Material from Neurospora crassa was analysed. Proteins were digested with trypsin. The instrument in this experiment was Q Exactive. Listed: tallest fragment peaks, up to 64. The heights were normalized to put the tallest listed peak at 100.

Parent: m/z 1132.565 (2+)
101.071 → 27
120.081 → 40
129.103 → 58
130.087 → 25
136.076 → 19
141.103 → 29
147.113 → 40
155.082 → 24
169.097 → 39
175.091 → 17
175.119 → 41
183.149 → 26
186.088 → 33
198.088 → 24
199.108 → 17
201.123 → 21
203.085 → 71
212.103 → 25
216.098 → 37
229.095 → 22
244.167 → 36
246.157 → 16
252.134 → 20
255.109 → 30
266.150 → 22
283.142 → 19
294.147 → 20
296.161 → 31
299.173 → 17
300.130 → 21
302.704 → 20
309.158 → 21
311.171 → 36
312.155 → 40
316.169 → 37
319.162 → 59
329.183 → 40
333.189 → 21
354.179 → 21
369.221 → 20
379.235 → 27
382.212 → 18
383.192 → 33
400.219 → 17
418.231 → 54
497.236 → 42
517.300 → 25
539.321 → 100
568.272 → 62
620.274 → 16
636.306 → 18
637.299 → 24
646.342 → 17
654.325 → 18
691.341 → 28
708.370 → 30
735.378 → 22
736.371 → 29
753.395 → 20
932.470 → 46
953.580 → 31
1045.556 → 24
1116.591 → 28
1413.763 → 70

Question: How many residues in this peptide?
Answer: Residues: 22.

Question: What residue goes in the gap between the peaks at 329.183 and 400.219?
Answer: Measured gap 71.036 versus residue mass 71.037: a match to alanine (A).

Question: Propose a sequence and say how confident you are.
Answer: QSLANAS[+79.9663]VPSLALGTQEVVGDK (0.99)

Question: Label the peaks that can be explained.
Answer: internal-PSLALG = 539.321, y14 = 1413.763, b6-NH3 = 568.272, y3 = 319.162, y1-H2O = 129.103, y4 = 418.231, y9 = 932.470, b5-NH3 = 497.236, b3 = 329.183, y1 = 147.113, b3-NH3 = 312.155, b2 = 216.098, b3-H2O = 311.171, b4-NH3 = 383.192, internal-AN = 186.088, y11 = 1116.591, a1 = 101.071, y5 = 517.300, y1-NH3 = 130.087, y10 = 1045.556, b2-H2O = 198.088, internal-SL = 201.123, b8-H3PO4 = 753.395, b4-H2O = 382.212, b7-H3PO4 = 654.325, internal-LAN = 299.173, b4 = 400.219, y6 = 646.342

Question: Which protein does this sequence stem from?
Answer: Tuberous sclerosis 1 (NCU08331, V5IMF2), residues 542 to 563.